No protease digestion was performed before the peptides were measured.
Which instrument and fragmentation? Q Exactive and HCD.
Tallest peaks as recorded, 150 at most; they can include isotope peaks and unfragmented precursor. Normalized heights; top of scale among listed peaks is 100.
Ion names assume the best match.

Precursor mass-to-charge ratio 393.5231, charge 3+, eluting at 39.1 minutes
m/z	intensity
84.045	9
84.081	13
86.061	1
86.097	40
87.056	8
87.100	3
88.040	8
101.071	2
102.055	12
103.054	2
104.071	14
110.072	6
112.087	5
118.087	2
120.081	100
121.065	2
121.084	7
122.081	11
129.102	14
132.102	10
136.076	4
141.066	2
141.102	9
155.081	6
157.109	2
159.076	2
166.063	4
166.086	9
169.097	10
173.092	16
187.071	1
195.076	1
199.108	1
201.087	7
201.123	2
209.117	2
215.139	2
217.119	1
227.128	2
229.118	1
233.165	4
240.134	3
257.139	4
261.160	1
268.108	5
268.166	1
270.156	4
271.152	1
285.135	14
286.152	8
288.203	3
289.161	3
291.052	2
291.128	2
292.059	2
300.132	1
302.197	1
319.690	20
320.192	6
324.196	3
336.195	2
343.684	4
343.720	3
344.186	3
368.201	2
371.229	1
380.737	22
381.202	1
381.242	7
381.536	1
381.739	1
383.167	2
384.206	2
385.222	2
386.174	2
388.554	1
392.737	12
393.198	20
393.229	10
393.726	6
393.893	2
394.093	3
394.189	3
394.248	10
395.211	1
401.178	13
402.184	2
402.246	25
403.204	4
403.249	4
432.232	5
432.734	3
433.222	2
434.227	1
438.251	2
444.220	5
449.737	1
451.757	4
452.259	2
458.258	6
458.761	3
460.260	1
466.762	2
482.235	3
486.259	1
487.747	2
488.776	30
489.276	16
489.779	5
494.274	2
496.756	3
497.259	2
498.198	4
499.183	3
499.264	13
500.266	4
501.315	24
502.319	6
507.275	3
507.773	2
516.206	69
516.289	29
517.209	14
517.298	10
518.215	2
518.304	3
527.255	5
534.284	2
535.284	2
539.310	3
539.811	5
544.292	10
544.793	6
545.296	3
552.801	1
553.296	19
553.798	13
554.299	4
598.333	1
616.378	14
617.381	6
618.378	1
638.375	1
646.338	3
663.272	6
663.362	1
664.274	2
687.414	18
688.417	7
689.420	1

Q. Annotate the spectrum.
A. 120.081 immonium F | 516.206 b4 | 86.097 immonium L/I | 516.289 y4 | 402.246 y3 | 517.209 b4 isotope | 499.264 y4-NH3 | 401.178 b3 | 102.055 immonium E | 132.102 y1 | 84.045 immonium E-H2O | 286.152 b2 | 87.056 immonium N | 88.040 immonium D | 121.084 immonium F isotope | 663.272 b5 | 112.087 immonium R-NH3 | 403.249 y3 isotope | 498.198 b4-H2O | 500.266 y4-NH3 isotope | 288.203 y2 | 499.183 b4-NH3 | 87.100 immonium L/I isotope | 385.222 y3-NH3 | 402.184 b3 isotope | 664.274 b5 isotope | 518.215 b4 2nd isotope | 383.167 b3-H2O | 271.152 internal NR | 663.362 y5

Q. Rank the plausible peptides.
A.
1. REDDFNNRL (99%)

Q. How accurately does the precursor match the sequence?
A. Error in ppm: -0.1 (calculated m/z 393.5231).

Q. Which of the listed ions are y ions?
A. y1, y2, y3, y4 and y5.

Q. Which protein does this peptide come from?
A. Mitochondrial disaggregase (CLPB, Q9H078), residues 250 to 258.